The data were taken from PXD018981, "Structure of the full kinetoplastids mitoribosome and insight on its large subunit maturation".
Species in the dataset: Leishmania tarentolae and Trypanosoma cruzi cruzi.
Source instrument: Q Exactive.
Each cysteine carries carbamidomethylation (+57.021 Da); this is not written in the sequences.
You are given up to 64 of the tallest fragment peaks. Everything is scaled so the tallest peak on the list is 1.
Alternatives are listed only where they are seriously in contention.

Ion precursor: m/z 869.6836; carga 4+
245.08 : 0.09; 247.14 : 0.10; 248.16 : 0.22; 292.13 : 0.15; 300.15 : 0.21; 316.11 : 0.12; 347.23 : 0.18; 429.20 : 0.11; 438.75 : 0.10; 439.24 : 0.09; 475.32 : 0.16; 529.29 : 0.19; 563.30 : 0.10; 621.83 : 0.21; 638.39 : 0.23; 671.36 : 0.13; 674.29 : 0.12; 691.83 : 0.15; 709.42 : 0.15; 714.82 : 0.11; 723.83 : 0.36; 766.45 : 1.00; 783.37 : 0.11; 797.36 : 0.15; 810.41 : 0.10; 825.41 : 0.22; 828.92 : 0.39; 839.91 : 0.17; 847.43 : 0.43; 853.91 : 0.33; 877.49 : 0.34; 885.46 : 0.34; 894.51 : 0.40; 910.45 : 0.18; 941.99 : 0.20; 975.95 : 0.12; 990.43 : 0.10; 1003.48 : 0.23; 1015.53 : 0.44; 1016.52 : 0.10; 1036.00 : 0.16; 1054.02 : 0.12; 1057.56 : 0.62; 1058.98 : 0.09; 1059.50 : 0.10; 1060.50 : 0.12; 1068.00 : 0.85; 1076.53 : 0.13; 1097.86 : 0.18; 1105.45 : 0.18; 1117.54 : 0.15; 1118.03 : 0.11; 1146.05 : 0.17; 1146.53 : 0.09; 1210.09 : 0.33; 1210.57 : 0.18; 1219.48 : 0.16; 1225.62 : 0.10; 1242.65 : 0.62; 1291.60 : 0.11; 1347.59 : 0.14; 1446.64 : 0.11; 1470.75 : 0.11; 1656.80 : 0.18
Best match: ALDEEM[Oxidation]ERDNKVFILGEEVGQYQGAYKVTK
Confidence: confident
Precursor mass error: +2.2 ppm | Explained intensity: 85%
Explained peaks: internal DE (245.08) | internal VF (247.14) | y2 (248.16) | internal QY (292.13) | b3 (300.15) | internal GEE (316.11) | y3 (347.23) | b4 (429.20) | y8-H2O++ (438.75) | y8-NH3++ (439.24) | y4 (475.32) | y9++ (529.29) | y11++ (621.83) | y5 (638.39) | y12++ (671.36) | b11++ (674.29) | y6 (709.42) | b12-H2O++ (714.82) | b12++ (723.83) | y7 (766.45) | b13++ (797.36) | y15++ (828.92) | b14++ (853.91) | y8-NH3 (877.49) | y16++ (885.46) | y8 (894.51) | b15++ (910.45) | y17++ (941.99) | b8 (990.43) | b17++ (1003.48) | y18++ (1015.53) | y26+++ (1016.52) | y9 (1057.56) | b18-H2O++ (1058.98) | b18++ (1068.00) | y28+++ (1097.86) | b9 (1105.45) | b19++ (1117.54) | b19++ 13C (1118.03) | b20++ (1146.05) | b21++ (1210.09) | b21++ 13C (1210.57) | b10 (1219.48) | y11-NH3 (1225.62) | y11 (1242.65) | b22++ (1291.60) | b11 (1347.59) | b12 (1446.64) | y13 (1470.75) | y15 (1656.80)